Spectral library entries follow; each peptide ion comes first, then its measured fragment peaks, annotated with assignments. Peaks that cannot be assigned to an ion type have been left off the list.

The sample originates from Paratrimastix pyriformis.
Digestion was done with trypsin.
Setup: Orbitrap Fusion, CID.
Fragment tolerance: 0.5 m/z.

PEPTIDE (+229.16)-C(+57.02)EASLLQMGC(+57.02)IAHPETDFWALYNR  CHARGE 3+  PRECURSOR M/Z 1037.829
'452.2': 148 [y3]
'519.2': 68 [b2]
'677.2': 56 [b4]
'678.1': 32 [b4 iso1]
'765.9': 112 [y12-H2O++]
'790.4': 221 [b5]
'791.4': 38 [b5 iso1]
'810.6': 29 [y13++]
'851.1': 366 [b13++]
'903.4': 272 [b6]
'904.5': 64 [b6 iso1]
'964.1': 117 [b15++]
'969.4': 209 [y7]
'970.4': 80 [y7 iso1]
'1031.5': 47 [b7]
'1072.2': 235 [b17++]
'1162.6': 54 [b8]
'1163.6': 30 [b8 iso1]
'1185.7': 110 [y9]
'1186.8': 48 [y9 iso1]
'1219.8': 47 [b9]
'1220.8': 35 [b9 iso1]
'1379.7': 87 [b10]
'1380.7': 46 [b10 iso1]
'1394.7': 31 [y11-NH3]
'1411.8': 999 [y11]
'1412.7': 848 [y11 iso1]
'1492.8': 79 [b11]
'1493.8': 30 [b11 iso1]
'1548.8': 125 [y12]
'1563.8': 243 [b12]
'1564.8': 170 [b12 iso1]
'1619.8': 64 [y13]
'1620.8': 79 [y13 iso1]
'1700.7': 35 [b13]
Chance of being right: 99%